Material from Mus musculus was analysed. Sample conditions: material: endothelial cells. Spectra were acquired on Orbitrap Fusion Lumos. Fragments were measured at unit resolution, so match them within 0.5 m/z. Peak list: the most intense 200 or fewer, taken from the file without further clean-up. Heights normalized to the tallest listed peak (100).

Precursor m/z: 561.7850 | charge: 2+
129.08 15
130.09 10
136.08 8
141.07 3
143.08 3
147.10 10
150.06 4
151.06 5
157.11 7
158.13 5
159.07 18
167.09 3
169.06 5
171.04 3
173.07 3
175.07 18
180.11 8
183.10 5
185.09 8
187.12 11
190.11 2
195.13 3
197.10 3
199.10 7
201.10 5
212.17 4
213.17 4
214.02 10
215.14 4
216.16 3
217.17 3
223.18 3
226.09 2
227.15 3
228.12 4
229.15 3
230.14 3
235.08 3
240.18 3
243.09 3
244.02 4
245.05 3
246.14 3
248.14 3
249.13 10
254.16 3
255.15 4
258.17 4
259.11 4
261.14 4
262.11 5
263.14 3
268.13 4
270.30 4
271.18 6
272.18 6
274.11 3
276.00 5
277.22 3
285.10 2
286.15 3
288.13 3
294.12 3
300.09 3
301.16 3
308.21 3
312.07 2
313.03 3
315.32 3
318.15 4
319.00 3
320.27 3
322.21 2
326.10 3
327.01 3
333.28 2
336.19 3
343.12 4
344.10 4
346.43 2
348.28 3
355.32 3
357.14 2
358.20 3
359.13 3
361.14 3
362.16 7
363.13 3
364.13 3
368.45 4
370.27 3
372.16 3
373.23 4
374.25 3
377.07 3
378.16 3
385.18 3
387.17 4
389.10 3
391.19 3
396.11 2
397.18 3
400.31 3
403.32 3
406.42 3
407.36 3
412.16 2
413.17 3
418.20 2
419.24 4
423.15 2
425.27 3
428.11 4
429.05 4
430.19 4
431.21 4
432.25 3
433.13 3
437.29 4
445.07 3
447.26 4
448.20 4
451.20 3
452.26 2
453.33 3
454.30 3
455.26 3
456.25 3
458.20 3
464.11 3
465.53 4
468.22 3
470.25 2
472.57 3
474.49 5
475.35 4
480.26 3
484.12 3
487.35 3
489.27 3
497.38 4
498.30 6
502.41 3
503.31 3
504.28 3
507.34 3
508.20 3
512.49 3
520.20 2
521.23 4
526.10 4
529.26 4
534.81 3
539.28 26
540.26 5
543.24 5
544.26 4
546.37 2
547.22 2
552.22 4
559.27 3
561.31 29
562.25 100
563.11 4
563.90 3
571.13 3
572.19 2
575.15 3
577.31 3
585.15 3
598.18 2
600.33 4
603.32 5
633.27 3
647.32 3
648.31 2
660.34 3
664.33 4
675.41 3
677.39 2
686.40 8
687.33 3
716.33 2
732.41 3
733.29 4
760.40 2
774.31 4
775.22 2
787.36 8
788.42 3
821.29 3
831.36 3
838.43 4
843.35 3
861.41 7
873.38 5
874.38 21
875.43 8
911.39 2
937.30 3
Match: TM[+15.9949]STFPVAPR
Assignment confidence: 0.99
Also possible: none found
Modifications: oxidation on M2
Measured neutral mass: 1121.555 Da
Order taken from the database: T1-M2, P6-V7
Annotated peaks: [(175.07, "y1"), (272.18, "y2"), (343.12, "y3"), (539.28, "y5"), (686.40, "y6"), (787.36, "y7"), (874.38, "y8"), (249.13, "b2"), (540.26, "y5 isotope"), (687.33, "y6 isotope"), (788.42, "y7 isotope"), (875.43, "y8 isotope")]